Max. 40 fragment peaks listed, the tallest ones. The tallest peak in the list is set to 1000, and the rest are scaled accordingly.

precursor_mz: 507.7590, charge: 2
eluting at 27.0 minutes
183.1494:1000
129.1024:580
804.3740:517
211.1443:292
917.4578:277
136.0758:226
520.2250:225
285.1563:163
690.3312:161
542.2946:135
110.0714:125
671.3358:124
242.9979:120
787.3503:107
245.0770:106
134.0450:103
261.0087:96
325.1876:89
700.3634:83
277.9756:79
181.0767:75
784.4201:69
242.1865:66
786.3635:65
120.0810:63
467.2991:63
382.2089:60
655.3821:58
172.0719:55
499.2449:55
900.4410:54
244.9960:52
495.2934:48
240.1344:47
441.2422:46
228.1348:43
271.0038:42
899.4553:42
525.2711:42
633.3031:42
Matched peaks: y1 (134.0450) | internal NG (172.0719) | a2 (183.1494) | b2 (211.1443) | internal LN (228.1348) | internal LK (242.1865) | y2-H2O (245.0770) | internal LNG (285.1563) | b3 (325.1876) | b4 (382.2089) | b8++ (441.2422) | a5 (467.2991) | b5 (495.2934) | precursor-NH3++ (499.2449) | y4 (520.2250) | y6 (690.3312) | y7-H2O (786.3635) | y7-NH3 (787.3503) | y7 (804.3740) | y8-H2O (899.4553) | y8 (917.4578)
Match: PLNGLKEED (prob. 0.99)
Modifications: none
Elemental formula: C43H71N11O17
Mass error: +0.5 ppm
Matched intensity: 63%
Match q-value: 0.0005
Neutral mass: 1013.503 Da

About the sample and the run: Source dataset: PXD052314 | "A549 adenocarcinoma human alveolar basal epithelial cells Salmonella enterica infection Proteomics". The study covers Escherichia coli and Homo sapiens. The sample: strain: A549; material: cells. No protease was used to prepare these peptides. For these measurements the instrument was Orbitrap Exploris 480 and fragmentation was done by HCD.